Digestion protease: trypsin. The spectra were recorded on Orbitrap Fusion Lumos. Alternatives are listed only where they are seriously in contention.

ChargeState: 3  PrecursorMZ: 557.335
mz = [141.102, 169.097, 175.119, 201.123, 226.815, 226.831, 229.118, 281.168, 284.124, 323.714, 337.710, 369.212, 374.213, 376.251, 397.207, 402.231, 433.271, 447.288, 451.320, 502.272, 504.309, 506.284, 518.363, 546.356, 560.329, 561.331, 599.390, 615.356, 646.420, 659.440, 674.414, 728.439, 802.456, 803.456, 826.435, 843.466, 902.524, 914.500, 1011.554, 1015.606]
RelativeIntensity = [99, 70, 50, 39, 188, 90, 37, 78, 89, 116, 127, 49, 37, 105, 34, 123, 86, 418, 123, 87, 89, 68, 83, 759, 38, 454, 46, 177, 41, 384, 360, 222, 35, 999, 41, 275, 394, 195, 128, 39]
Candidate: [TMTpro]-AQGLEIM[Oxidation]RK[TMTpro]
Estimated confidence: almost certain, 99%
Formula: C60[13C]14H130N16[15N]4O20S
Share of listed intensity explained: 32%
Bond coverage: 6 of 8
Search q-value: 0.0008
Order not shown by the fragments: I6-R8
Fragment annotation: 451.32 y1, 376.25 b1, 504.31 b2, 561.33 b3, 674.41 b4, 803.46 b5, 646.42 a4